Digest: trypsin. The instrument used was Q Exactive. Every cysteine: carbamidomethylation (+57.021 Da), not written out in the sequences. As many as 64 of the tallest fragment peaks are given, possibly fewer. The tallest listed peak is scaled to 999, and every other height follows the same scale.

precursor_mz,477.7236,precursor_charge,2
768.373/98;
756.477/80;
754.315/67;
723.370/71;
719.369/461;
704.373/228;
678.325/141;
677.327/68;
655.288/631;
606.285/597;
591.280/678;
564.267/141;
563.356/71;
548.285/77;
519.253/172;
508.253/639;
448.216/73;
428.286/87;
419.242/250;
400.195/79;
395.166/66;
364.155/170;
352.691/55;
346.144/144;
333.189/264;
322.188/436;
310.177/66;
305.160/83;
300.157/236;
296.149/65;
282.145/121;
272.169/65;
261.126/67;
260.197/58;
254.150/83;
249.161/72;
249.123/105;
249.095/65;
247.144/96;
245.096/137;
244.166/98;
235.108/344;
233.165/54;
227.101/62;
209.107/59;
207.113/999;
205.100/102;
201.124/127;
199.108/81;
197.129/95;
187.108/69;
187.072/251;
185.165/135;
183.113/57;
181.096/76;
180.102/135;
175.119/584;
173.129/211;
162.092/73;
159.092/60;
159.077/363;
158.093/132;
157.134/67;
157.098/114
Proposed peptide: DAIM(ox)GEFR (99%)
Modifications: oxidation on M4; Mass error: +5.2 ppm; Explained intensity: 33%; Cleavages seen: 5 of 7; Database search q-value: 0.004; Observed mass: 953.433 Da
Peak assignments:
| m/z | ion |
|---|---|
| 508.25 | y4 |
| 655.29 | y5 |
| 175.12 | y1 |
| 322.19 | y2 |
| 159.08 | a2 |
| 187.07 | b2 |
| 300.16 | b3 |
| 704.37 | y6-CH4SO |
| 158.09 | y1-NH3 |
| 282.15 | b3-H2O |
| 768.37 | y6 |
| 305.16 | y2-NH3 |